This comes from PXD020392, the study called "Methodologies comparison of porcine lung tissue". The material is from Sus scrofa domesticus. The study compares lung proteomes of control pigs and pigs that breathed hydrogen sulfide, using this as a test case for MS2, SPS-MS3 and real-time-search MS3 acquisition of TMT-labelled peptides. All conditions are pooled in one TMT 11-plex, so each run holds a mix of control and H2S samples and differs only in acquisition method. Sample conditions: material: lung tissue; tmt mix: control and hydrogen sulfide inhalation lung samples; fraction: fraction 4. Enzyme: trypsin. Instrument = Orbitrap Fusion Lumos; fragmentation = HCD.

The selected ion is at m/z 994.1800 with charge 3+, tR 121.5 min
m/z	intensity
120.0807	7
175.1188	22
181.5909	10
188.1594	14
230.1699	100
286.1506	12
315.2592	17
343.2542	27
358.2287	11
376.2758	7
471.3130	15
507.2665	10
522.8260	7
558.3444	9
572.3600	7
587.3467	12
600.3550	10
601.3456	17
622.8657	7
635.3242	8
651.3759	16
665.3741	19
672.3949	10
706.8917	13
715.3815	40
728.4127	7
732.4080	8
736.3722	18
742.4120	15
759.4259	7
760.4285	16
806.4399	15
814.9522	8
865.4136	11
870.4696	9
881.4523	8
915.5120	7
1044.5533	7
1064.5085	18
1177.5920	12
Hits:
1. [TMT6plex]-LQEDK[TMT6plex]EQM[Oxidation]AQQLAQETQGFQR: 0.99
Formula: C120[13C]8H208N34[15N]2O43S
Monoisotopic mass: 2979.5126 Da
Error: +1.9 ppm
Explained intensity: 62%
Bonds covered: 13 of 20
Measured neutral mass: 2979.518 Da
Annotation: 230.1699 whole tag; 715.3815 b4; 343.2542 b1; 175.1188 y1; 665.3741 b7²⁺; 1064.5085 y9; 736.3722 y6; 601.3456 b6²⁺; 315.2592 a1; 471.3130 b2; 286.1506 y2-NH3; 1177.5920 y10; 865.4136 y7; 507.2665 y4; 600.3550 b3; 635.3242 y5; 120.0807 immonium F; 572.3600 a3